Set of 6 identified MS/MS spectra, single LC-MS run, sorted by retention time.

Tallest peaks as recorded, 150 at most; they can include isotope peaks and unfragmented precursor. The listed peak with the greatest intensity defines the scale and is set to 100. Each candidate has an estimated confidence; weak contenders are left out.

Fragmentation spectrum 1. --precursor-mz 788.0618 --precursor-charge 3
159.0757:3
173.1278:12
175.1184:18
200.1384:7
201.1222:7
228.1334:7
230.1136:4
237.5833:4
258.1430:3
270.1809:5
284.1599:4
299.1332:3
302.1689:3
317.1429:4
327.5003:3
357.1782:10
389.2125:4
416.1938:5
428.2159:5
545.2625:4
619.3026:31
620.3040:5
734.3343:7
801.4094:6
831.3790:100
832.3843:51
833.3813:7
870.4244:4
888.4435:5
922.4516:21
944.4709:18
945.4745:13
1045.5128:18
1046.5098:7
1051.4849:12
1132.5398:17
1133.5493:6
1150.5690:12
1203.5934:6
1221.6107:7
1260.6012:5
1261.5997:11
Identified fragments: y1 +R 175.1184, y3 +VD 389.2125, y5 +TE 619.3026, y6 +D 734.3343, y7 +P 831.3790, y7^2+ 416.1938, y8 +L 944.4709, y9 +T 1045.5128, y10 +S 1132.5398, y11 +A 1203.5934, y12 +G 1260.6012, b2 +GT 159.0757, b8 801.4094, b9 +S 888.4435, b9-H2O 870.4244, int(SI-CO) 173.1278, int(SI) 201.1222, int(TGA) 230.1136, int(KE) 258.1430, int(SIT-H2O) 284.1599, int(SIT) 302.1689, int(TGAS) 317.1429, y5 M+1 620.3040, y7 M+1 832.3843, y7 M+2 833.3813, y8 M+1 945.4745, y9 M+1 1046.5098, y10 M+1 1133.5493
Best match: GTGKEQSISITGASTLPDTEVDR
ID confidence: very high
Other contenders: nothing close
PTMs: none; Formula: C97H164N28O40; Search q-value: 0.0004

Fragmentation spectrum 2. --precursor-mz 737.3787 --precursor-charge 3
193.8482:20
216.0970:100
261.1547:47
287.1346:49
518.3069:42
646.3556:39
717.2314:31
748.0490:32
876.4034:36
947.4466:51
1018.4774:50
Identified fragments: y2 +NK 261.1547, y6 646.3556, y8 +DD 876.4034, y9 +A 947.4466, y10 +A 1018.4774, b2 +TN 216.0970, b3 +A 287.1346, int(PGHLL) 518.3069
Best match: TNAQPGHLLLFAADDANTVNK
ID confidence: high
Other contenders: nothing close
PTMs: none; Formula: C96H152N28O32; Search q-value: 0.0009

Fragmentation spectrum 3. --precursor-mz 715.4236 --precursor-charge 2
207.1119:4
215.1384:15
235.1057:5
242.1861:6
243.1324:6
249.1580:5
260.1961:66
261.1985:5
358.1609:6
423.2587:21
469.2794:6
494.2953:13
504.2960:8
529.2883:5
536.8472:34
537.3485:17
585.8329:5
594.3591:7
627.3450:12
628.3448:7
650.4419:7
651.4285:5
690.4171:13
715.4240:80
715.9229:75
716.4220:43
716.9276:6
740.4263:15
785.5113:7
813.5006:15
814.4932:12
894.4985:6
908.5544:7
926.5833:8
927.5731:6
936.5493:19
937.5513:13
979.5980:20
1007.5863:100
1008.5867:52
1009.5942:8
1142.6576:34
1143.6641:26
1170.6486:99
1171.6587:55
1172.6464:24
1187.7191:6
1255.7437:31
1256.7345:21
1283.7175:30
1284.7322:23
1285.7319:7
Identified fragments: y2 +LK 260.1961, y3 +Y 423.2587, y4 +A 494.2953, y6 +PV 690.4171, y9^2+ +LRI 536.8472, y10 +D 1187.7191, y10^2+ 594.3591, b2 +LE 243.1324, b3 +D 358.1609, b5 +LR 627.3450, b6 +I 740.4263, b8 +PV 936.5493, b9 +A 1007.5863, b9^2+ 504.2960, b10 +Y 1170.6486, b10^2+ 585.8329, y2-H2O 242.1861, a2 215.1384, a8 908.5544, a10 1142.6576, prec^2+ 715.4240, int(AY-CO) 207.1119, int(AY) 235.1057, y2 M+1 261.1985, y9^2+ M+1 537.3485, b5 M+1 628.3448, prec^2+ M+1 715.9229, prec^2+ M+2 716.4220, prec^2+ M+3 716.9276, b8 M+1 937.5513, b9 M+1 1008.5867, b9 M+2 1009.5942, a10 M+1 1143.6641, b10 M+1 1171.6587
Best match: LEDLRIPVAYLK
ID confidence: very high
Other contenders: nothing close
PTMs: none; Formula: C67H112N16O18; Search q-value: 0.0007

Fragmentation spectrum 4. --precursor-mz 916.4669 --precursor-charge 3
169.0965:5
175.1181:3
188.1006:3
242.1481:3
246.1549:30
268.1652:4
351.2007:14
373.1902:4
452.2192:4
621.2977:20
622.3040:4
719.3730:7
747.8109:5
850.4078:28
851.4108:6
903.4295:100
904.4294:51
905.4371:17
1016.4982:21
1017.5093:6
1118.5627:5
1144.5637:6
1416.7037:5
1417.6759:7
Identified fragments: y1 +R 175.1181, y2 +A 246.1549, y5 +PYD 621.2977, y8 +PAN 903.4295, y8^2+ 452.2192, y9 +I 1016.4982, y10 +Q 1144.5637, b6 719.3730, b7 +M 850.4078, int(PA) 169.0965, int(QL) 242.1481, int(PAV) 268.1652, int(QLM) 373.1902, y5 M+1 622.3040, b7 M+1 851.4108, y8 M+1 904.4294, y8 M+2 905.4371, y9 M+1 1017.5093
Best match: DSFKQLMPAVTIGNTQIPANPYDAR
ID confidence: high
Other contenders: nothing close
PTMs: none; Formula: C121H191N33O38S; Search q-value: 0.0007

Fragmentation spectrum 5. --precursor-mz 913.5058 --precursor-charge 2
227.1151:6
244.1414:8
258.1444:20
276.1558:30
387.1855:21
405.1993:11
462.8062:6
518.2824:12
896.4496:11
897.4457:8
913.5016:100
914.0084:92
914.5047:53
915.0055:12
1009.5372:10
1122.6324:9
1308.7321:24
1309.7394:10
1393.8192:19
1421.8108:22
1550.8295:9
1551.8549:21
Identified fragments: y2 +EK 276.1558, y3 +E 405.1993, y4 +L 518.2824, b2 +SR 244.1414, b8 896.4496, b9 +L 1009.5372, b10 +L 1122.6324, b12 +SV 1308.7321, b13 +L 1421.8108, b14 +E 1550.8295, y2-H2O 258.1444, y3-H2O 387.1855, b2-NH3 227.1151, a13 1393.8192, prec^2+ 913.5016, b8 M+1 897.4457, prec^2+ M+1 914.0084, prec^2+ M+2 914.5047, prec^2+ M+3 915.0055, b12 M+1 1309.7394
Best match: SRPEVNNVLLSVLEEK
ID confidence: high
Other contenders: nothing close
PTMs: none; Formula: C79H136N22O27; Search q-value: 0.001

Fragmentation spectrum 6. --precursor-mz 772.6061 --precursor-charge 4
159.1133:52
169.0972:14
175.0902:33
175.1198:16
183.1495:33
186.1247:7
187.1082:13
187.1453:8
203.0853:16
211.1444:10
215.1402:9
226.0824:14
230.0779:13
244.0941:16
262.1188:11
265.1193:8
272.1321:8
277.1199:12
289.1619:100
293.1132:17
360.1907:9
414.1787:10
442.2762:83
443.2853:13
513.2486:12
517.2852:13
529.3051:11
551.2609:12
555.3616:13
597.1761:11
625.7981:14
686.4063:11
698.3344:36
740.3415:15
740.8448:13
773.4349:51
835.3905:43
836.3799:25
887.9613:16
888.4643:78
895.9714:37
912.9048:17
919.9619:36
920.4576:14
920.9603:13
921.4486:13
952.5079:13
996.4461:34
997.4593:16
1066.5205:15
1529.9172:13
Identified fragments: y1 +R 175.1198, y2 +N 289.1619, y4 +FD 551.2609, y5 +F 698.3344, y6 +H 835.3905, y10^2+ 625.7981, y12^2+ +ND 740.3415, y17^2+ 996.4461, b2 +AM 203.0853, y2-NH3 272.1321, a2 175.0902, int(PAMNV) 513.2486, y12^2+ M+1 740.8448
Best match: AMFNDGVLTFPAMNVNDADTKHFFDNR
ID confidence: high
Other contenders: nothing close
PTMs: none; Formula: C136H199N37O42S2; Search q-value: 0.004

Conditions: Experimental condition: organism: Trichodesmium; material: colonies of mixed morphology; setting: open ocean surface, subtropical Atlantic; extract: SDS protein extract, tryptic digest. Proteolysis was carried out with trypsin. These spectra were measured on Q Exactive HF.